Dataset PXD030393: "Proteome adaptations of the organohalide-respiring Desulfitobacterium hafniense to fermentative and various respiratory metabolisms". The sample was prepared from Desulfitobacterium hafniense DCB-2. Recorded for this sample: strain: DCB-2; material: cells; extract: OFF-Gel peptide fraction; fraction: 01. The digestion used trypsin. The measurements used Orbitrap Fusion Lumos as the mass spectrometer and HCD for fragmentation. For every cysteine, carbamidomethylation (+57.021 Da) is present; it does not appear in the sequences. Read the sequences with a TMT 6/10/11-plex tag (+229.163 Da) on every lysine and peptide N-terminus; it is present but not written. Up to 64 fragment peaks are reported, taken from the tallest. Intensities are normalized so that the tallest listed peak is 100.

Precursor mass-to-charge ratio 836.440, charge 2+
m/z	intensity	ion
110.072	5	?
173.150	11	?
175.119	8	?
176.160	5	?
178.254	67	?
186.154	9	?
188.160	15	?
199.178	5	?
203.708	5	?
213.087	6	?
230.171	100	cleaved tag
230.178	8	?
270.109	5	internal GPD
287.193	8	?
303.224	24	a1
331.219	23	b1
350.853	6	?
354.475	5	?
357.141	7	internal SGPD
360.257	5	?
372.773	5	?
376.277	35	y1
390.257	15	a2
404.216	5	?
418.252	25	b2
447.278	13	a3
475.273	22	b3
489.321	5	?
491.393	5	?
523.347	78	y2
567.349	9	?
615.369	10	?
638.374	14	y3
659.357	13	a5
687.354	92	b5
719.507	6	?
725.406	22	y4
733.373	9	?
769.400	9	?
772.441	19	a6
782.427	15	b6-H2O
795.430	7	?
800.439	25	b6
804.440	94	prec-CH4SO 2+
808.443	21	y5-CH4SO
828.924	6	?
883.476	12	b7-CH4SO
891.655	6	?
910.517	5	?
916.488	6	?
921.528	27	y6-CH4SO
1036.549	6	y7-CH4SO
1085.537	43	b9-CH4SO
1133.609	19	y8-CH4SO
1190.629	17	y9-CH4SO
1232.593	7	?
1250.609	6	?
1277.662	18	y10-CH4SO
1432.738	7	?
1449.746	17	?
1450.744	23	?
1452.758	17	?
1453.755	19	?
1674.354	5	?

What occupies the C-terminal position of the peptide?
The residue is lysine (K).

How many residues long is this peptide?
Residues: 11.

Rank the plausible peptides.
TSGPDLM[Oxidation]SDFK (99%)

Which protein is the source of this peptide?
FAD-dependent pyridine nucleotide-disulphide oxidoreductase (Dhaf_0851, B8FX28), residues 57 to 67.

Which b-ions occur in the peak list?
b1, b2, b3, b5 and b6.

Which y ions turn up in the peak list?
y1, y2, y3 and y4.